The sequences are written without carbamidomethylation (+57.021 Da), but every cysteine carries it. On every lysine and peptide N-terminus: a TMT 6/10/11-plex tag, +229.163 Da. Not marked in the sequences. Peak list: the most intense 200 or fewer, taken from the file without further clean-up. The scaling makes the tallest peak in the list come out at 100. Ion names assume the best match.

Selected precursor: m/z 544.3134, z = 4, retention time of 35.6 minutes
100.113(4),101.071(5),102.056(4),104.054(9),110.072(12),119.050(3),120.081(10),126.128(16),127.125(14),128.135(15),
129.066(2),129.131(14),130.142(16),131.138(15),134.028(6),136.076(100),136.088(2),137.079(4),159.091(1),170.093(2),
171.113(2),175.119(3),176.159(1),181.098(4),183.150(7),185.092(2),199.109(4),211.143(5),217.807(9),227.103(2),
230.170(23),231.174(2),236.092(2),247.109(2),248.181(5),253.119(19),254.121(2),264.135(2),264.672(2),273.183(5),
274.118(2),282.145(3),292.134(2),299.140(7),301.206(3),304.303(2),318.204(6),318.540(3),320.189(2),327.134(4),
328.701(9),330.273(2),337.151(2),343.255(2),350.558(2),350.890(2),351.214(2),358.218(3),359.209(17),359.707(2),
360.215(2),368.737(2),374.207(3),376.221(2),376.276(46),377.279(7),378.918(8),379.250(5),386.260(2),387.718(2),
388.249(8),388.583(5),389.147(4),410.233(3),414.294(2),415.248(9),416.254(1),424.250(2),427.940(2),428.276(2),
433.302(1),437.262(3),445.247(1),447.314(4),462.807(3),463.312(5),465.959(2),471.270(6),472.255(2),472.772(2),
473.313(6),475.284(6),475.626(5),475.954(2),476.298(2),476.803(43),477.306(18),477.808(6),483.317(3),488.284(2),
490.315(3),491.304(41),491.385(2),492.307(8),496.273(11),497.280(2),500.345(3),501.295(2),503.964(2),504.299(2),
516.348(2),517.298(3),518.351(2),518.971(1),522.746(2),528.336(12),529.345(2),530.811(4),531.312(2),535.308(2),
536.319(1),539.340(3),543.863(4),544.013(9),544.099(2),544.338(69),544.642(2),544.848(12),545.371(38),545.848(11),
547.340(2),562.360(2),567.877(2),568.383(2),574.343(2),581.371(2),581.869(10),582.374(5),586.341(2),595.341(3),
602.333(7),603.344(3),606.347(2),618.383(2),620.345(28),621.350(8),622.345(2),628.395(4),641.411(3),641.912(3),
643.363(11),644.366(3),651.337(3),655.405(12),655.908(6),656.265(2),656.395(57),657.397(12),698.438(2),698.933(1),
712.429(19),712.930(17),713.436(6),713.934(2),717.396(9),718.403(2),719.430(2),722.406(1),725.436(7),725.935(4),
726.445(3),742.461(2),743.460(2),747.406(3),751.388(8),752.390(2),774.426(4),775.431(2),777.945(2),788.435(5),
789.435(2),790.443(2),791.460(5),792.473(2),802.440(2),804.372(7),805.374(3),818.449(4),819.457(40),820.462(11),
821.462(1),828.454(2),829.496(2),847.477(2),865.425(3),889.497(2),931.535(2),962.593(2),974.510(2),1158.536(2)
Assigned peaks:
  376.276 y1 +K
  491.304 y2 +D
  620.345 y3 +E
  751.388 y4 +M
  865.425 y5 +N
  359.209 b1 +E
  496.273 b2 +H
  595.341 b3 +V
  476.803 b4++ +K
  318.204 b4+++
  350.558 b5+++ +P
  581.869 b6++ +L
  388.249 b6+++
  655.405 b7++ +F
  712.429 b8++ +N
  475.284 b8+++
  777.945 b9++ +M
  518.971 b9+++
  602.333 y3-H2O
  472.255 PLFN internal
  102.056 imm. E
  104.054 imm. M
  110.072 imm. H
  120.081 imm. F
  230.170 tag ion
  126.128 reporter ion
  127.125 reporter ion
  128.135 reporter ion
  129.131 reporter ion
  130.142 reporter ion
  131.138 reporter ion
  231.174 tag ion M+1
  318.540 b4+++ M+1
  350.890 b5+++ M+1
  360.215 b1 M+1
  377.279 y1 M+1
  388.583 b6+++ M+1
  477.306 b4++ M+1
  477.808 b4++ M+2
  492.307 y2 M+1
  497.280 b2 M+1
  582.374 b6++ M+1
  621.350 y3 M+1
  655.908 b7++ M+1
  712.930 b8++ M+1
  713.436 b8++ M+2
  713.934 b8++ M+3
  752.390 y4 M+1
Likeliest peptide: EHVKPLFNMEDK
Conf.: confident
PTMs: only the fixed ones
Formula: C90[13C]12H163N20[15N]3O26S
Mass error: +3.3 ppm
Intensity explained: 39%
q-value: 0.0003
Species: Rattus norvegicus
Neutral mass: 2173.224 Da

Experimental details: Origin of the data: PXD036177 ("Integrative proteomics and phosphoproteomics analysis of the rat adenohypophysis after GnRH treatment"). The sample is from Rattus norvegicus. Experimental condition: material: adenohypophysis; multiplexed conditions: negative control and GnRH (gonadorelin) treated. Enzyme: trypsin. The mass spectrometer used was Q Exactive HF, with HCD as the fragmentation method.